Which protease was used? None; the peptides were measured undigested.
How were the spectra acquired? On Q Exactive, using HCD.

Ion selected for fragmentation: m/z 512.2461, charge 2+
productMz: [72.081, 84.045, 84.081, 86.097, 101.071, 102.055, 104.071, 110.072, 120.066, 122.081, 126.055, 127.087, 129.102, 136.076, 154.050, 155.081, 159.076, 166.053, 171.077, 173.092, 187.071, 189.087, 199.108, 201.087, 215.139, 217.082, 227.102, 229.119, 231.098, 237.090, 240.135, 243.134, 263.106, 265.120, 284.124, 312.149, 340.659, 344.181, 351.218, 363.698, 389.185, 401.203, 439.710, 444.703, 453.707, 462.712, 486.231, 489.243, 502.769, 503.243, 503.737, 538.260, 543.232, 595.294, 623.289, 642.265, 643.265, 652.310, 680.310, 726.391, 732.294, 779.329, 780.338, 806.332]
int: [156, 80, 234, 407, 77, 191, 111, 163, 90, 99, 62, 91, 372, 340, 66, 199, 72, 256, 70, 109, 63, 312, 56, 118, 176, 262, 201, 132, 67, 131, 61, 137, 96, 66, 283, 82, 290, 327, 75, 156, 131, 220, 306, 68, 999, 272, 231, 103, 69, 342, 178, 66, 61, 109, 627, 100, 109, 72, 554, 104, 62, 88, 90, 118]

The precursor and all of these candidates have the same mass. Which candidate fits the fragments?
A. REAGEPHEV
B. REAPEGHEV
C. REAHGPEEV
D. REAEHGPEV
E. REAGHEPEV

Answer D: REAEHGPEV. Count of matched b and y ions: 2 for A, 2 for B, 2 for C, 10 for D and 5 for E.

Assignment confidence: high, 99%
What each peak is: 72.081 immonium V, 84.045 immonium E-H2O, 102.055 immonium E, 110.072 immonium H, 229.119 y2-H2O, 284.124 int. GPE, 312.149 b5++, 340.659 b6++, 344.181 y3, 389.185 b7++, 401.203 y4, 444.703 b8-H2O++, 453.707 b8++, 486.231 b4, 503.243 p-H2O++, 503.737 p-NH3++, 538.260 y5, 595.294 a5, 623.289 b5, 680.310 b6